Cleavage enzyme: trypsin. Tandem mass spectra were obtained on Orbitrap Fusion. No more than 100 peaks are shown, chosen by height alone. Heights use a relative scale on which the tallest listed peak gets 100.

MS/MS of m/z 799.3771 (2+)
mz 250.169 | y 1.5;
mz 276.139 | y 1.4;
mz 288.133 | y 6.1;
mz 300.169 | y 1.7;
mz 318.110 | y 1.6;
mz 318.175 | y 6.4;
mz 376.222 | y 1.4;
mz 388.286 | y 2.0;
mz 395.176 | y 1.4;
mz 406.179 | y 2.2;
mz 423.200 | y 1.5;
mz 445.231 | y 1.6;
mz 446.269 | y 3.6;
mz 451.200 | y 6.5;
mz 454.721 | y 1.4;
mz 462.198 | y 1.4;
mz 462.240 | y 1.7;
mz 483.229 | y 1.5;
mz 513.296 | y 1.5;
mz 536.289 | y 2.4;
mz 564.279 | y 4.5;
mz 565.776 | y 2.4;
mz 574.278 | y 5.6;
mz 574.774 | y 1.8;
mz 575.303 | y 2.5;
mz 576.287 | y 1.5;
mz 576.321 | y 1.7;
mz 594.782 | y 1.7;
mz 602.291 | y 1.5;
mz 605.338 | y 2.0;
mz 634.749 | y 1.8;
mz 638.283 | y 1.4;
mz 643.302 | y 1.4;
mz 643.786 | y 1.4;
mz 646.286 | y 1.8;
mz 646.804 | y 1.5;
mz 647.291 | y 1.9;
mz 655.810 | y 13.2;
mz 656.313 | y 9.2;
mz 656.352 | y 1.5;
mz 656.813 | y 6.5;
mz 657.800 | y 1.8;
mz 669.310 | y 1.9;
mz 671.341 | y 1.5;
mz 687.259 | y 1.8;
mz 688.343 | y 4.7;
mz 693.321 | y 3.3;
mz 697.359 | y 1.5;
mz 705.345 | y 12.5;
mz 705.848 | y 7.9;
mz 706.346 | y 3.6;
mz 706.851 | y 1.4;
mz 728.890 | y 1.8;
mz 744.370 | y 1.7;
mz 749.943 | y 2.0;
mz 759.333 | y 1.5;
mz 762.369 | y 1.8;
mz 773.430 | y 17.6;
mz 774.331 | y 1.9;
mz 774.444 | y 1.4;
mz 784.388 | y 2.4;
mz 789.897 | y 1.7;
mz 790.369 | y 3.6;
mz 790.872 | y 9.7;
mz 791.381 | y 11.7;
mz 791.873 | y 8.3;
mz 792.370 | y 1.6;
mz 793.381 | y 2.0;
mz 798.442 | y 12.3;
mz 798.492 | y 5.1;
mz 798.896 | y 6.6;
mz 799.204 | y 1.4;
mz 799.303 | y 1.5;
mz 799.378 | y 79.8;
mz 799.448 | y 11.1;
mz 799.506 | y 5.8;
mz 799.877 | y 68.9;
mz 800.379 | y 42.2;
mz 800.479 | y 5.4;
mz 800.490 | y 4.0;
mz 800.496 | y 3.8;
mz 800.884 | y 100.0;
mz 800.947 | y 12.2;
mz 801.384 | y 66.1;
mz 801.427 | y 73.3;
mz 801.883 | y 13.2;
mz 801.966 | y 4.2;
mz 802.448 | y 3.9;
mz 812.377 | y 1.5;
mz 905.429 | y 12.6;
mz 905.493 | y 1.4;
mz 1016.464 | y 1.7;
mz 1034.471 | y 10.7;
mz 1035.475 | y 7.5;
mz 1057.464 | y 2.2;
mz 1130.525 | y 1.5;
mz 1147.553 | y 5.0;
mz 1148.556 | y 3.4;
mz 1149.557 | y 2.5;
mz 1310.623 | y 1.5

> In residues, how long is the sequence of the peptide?
14 amino acid residues.

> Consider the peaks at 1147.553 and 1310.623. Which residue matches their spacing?
For a gap of 163.070, the match is tyrosine (Y), with residue mass 163.063.

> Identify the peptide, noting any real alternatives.
- GMVYLENTDEKGNK: 99%

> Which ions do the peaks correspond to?
b3 288.133 | y3 318.175 | int VYL 376.222 | a4 423.200 | y4 446.269 | b4 451.200 | a5 536.289 | b5 564.279 | y10-NH3^2 565.776 | y10^2 574.278 | y10^2 M+1 574.774 | y5 575.303 | y11-H2O^2 646.804 | y11-NH3^2 647.291 | y11^2 655.810 | y11^2 M+1 656.313 | y11^2 M+2 656.813 | b12^2 669.310 | b6 693.321 | y12^2 705.345 | y12^2 M+1 705.848 | y12^2 M+2 706.346 | y12^2 M+3 706.851 | prec-H2O^2 790.369 | prec-NH3^2 790.872 | y7 791.381 | prec^2 799.378 | prec^2 M+1 799.877 | prec^2 M+2 800.379 | y8 905.429 | y9-H2O 1016.464 | y9 1034.471 | y9 M+1 1035.475 | y10-NH3 1130.525 | y10 1147.553 | y10 M+1 1148.556 | y10 M+2 1149.557 | y11 1310.623

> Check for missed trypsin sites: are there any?
Count: 1. Location: after K11.

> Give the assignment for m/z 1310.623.
For m/z 1310.623, the assignment is y11: the last 11 residues (YLENTDEKGNK), charge 1+.